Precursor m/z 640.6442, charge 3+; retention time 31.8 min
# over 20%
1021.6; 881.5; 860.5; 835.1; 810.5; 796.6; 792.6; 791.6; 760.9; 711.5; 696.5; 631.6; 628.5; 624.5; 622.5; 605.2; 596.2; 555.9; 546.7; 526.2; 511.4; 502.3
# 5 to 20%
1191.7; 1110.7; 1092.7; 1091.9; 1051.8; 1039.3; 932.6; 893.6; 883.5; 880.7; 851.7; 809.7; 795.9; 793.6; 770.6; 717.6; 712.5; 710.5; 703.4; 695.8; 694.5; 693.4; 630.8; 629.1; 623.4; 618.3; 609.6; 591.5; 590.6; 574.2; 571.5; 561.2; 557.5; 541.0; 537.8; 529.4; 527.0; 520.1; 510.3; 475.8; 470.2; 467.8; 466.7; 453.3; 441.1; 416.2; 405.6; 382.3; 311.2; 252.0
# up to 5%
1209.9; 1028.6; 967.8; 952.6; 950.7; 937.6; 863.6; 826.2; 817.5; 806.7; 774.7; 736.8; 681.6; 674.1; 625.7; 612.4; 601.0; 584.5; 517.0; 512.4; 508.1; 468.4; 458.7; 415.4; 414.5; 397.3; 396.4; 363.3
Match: EAQAETDK[+8.0142]SAAVSNEEPK[+8.0142] [0.99]
PTMs: a heavy SILAC label on K8 and a heavy SILAC label on K18
Formula: C65[13C]12H126N18[15N]4O34
Calculated monoisotopic mass: 1918.9091 Da
Mass error: +0.9 ppm
Matched intensity: 39%
Cleavages seen: 12 of 17
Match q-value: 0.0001
Protein: Uncharacterized protein (NWMN_1631, A0A0H3KH29)
Organism: Staphylococcus aureus
Measured neutral mass: 1918.911 Da
Peaks accounted for:
ion	m/z
b3-H2O	311.2
y3-H2O	363.3
b4-H2O	382.3
y4	510.3
b5	529.4
b11²⁺	555.9
y16³⁺	574.2
b6-H2O	612.4
y5	624.5
y6-H2O	693.4
y13²⁺	696.5
y6	711.5
y6 iso1	712.5
y14²⁺	760.9
b15²⁺	770.6
y15²⁺	796.6
y7	810.5
b16²⁺	835.1
y16²⁺	860.5
y8 or b8	881.5
b17²⁺	883.5
y9	952.6
b10-H2O or y10-H2O	1021.6
b11	1110.7
b12-H2O	1191.7

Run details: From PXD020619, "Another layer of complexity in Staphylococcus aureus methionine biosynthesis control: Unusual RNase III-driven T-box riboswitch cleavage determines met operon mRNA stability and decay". Organism of origin: Staphylococcus aureus subsp. aureus str. Newman. Peptides were generated by digestion with trypsin. Precursor fragmentation: CID. Fragment m/z values are accurate only to about 0.5.